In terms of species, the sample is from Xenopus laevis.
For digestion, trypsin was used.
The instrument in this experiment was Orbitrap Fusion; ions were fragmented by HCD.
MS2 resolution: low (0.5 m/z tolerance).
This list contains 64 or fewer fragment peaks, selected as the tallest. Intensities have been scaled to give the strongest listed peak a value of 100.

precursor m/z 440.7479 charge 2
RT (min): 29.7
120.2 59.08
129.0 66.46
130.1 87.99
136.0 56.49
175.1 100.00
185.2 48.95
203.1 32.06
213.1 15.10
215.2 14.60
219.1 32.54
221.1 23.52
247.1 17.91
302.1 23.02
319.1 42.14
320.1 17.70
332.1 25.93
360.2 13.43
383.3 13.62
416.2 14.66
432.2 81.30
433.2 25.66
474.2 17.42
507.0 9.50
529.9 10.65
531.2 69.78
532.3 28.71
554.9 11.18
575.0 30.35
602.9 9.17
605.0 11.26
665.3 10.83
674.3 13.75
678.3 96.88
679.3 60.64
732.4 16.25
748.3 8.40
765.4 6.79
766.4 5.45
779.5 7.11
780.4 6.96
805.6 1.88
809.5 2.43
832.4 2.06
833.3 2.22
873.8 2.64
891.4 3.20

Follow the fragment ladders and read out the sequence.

The 2+ precursor at m/z 440.7479 corresponds to a neutral mass of 879.481 Da.

Starting from water plus a proton (19.018), the y series reads from the C-terminus:
y1 175.1: +156.1 = R
y3 319.1: +144.0 = a gap that could be G + S
y4 432.2: +113.1 = L/I
y5 531.2: +99.0 = V
y6 678.3: +147.1 = F
y7 779.5: +101.2 = T
Final y -> MH+: 101.0 = T

Reading, N- to C-terminus: TTFVL[144.0 Da]R (unresolved stretches are given as masses). Read L as L or I.

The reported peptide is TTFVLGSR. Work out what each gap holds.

144.0: GS, 144.053 by calculation
Calculated mass 879.481 Da; observed 879.481 Da.

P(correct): 0.99
Labelled peaks:
y_1: 175.1
y_3: 319.1
y_4: 432.2
y_5: 531.2
y_6: 678.3
y_7: 779.5
b_2: 203.1
y_3-NH3: 302.1
b_3-H2O: 332.1
immonium F: 120.2
y_4+i: 433.2
y_5+i: 532.3